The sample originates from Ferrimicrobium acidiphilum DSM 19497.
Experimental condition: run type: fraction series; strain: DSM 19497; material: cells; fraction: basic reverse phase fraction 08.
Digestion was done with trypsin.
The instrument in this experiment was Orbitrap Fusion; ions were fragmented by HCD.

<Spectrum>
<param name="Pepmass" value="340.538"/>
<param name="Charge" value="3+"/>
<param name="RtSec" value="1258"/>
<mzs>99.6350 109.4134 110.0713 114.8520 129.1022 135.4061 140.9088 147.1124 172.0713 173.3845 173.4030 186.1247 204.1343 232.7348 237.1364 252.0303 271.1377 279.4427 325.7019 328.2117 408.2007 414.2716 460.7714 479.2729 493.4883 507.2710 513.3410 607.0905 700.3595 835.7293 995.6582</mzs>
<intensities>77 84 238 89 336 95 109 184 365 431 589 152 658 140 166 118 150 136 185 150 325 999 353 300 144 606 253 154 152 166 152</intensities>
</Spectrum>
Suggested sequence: VGNVHVPIGK
Confidence: high
PTMs: none; Calculated mass: 1018.5924 Da; Backbone bonds with an ion: 7 of 9; From protein: Large ribosomal subunit protein uL1 (rplA, A0A0D8FYQ8); Position in protein: 166-175; Protein's organism: Ferrimicrobium acidiphilum; Observed mass: 1018.592 Da; Order taken from the database: G2-N3, P7-I8
Identified fragments: 147.1124 [y1+]; 204.1343 [y2+]; 414.2716 [y4+]; 513.3410 [y5+]; 325.7019 [y6++]; 460.7714 [y9++]; 271.1377 [b3+]; 507.2710 [b5+]; 186.1247 [y2-H2O+]; 129.1022 [a2+]; 479.2729 [a5+]; 172.0713 [int GN]; 237.1364 [int VH]; 408.2007 [int GNVH]; 110.0713 [imm H]